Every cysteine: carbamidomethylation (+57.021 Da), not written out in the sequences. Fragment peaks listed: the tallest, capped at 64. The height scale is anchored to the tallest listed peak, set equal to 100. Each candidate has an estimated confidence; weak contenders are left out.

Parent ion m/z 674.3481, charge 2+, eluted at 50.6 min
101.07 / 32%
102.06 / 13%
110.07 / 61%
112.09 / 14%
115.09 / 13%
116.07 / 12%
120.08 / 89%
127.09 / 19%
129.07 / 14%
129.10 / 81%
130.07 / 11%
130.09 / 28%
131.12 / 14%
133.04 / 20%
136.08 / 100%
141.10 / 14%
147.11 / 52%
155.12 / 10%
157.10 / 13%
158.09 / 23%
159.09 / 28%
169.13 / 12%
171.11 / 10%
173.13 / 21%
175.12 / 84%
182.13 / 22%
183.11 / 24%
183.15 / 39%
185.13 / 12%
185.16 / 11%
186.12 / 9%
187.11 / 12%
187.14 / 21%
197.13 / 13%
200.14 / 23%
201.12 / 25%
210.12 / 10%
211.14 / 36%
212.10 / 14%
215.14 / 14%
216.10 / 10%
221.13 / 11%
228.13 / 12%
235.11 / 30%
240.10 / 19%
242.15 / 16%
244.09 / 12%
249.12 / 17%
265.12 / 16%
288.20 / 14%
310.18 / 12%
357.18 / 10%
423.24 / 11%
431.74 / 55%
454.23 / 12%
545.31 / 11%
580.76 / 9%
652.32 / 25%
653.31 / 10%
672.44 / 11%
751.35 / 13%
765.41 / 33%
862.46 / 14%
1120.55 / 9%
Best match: QVLQQCMATLR 0.90
Modified residues: only the fixed ones
Calculated mass: 1346.6799 Da
Error: +1.3 ppm
Backbone bonds with an ion: 4 of 10
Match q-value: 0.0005
Species: Homo sapiens
Order not shown by the fragments: Q1-V2, L3-Q5, C6-T9
Interpreted peaks:
101.07,a1
112.09,imm. R-NH3
133.04,imm. C(cam)
158.09,y1-NH3
175.12,y1
200.14,a2
210.12,b2-H2O
228.13,b2
288.20,y2
751.35,y6
1120.55,y9

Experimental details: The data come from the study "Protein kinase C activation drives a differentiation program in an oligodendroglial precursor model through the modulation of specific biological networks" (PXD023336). The sample was obtained from Homo sapiens. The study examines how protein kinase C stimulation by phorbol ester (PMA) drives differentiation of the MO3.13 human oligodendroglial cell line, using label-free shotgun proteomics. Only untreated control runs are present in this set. The proteins underwent trypsin digestion. The instrument in this experiment was Q Exactive; ions were fragmented by HCD.